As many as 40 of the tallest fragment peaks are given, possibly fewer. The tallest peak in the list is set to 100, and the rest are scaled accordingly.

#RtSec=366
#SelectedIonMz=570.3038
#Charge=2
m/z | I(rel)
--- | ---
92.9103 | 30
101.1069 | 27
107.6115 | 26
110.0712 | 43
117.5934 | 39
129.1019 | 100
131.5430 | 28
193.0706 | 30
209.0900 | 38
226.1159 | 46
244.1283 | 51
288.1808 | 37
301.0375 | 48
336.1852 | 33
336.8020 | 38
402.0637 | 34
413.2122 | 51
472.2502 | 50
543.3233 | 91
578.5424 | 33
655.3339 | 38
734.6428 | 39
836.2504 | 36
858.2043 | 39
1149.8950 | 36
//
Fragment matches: y3 at 413.2122, y5 at 655.3339, b2 at 244.1283, y1-H2O at 129.1019, b2-H2O at 226.1159, imm. K at 101.1069, imm. H at 110.0712
Proposed peptide: DKIQEIHEK - 90%
Mods: none
Molecular formula: C49H82N14O17
Theoretical neutral mass: 1138.5982 Da
Cleavages seen: 3 of 8
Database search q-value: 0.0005
Source protein: Cation efflux system protein CzcA (czcA, A0A0K2GDU9)
Protein positions: 312-320
Taxon: Nitrospira moscoviensis
Neutral mass: 1138.593 Da

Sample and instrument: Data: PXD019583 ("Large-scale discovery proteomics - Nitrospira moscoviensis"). The analysed material came from Nitrospira moscoviensis. Experimental condition: run type: fraction series; strain: M-1; genome: NZ_CP011801.1; material: cells; medium: NOB mineral salts medium with nitrite; setting: membrane bioreactor, steady state; extract: soluble protein fraction, high pH reversed-phase fractionated; fraction: high pH fraction 8. The protease used was trypsin. Acquisition was done on Q Exactive.